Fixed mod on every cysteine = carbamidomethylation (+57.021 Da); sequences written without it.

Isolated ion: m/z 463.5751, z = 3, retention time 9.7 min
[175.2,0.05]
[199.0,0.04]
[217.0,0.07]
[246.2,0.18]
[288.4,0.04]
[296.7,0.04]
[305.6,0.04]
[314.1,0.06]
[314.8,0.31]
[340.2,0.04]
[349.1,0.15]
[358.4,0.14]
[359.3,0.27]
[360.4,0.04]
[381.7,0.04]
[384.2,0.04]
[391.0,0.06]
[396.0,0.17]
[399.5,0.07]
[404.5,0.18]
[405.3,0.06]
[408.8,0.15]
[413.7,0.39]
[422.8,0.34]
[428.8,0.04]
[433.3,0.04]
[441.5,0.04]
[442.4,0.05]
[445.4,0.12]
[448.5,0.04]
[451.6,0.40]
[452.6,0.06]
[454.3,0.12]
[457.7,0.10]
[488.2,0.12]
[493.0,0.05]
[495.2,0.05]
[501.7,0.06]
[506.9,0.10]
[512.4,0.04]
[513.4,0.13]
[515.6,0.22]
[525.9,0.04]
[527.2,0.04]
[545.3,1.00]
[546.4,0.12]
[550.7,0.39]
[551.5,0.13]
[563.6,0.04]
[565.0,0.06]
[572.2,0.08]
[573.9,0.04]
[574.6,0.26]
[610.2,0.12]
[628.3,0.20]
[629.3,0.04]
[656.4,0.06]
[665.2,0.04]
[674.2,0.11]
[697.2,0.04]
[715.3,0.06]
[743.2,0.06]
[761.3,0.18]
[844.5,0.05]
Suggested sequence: RKVEDSEGEIAR, 99%
Modifications: none
Elemental formula: C56H97N19O22
Calculated mass: 1387.7056 Da
Share of listed intensity explained: 60%
Bond coverage: 9 of 11
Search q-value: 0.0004
Organism: Trichococcus patagoniensis
Peak annotations: 175.2 y1; 246.2 y2; 359.3 y3; 488.2 y4; 545.3 y5; 761.3 y7; 384.2 b3; 513.4 b4; 628.3 b5; 314.8 b5(2+); 715.3 b6; 358.4 b6(2+); 844.5 b7; 422.8 b7(2+); 451.6 b8(2+); 515.6 b9(2+); 572.2 b10(2+); 656.4 y6-18; 610.2 b5-18; 413.7 b7-18(2+); 506.9 b9-18(2+); 457.7 prec-18(3+); 360.4 y3 iso1; 546.4 y5 iso1; 629.3 b5 iso1

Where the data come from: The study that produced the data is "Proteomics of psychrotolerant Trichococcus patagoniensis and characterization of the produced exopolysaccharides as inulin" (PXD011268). Material from Trichococcus patagoniensis was analysed. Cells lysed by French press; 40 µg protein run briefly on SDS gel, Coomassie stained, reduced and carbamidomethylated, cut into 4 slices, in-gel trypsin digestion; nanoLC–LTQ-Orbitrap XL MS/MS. Cleaved with trypsin. The technique used to fragment the peptides was CID. Fragment masses are of low resolution, good to about 0.5 m/z.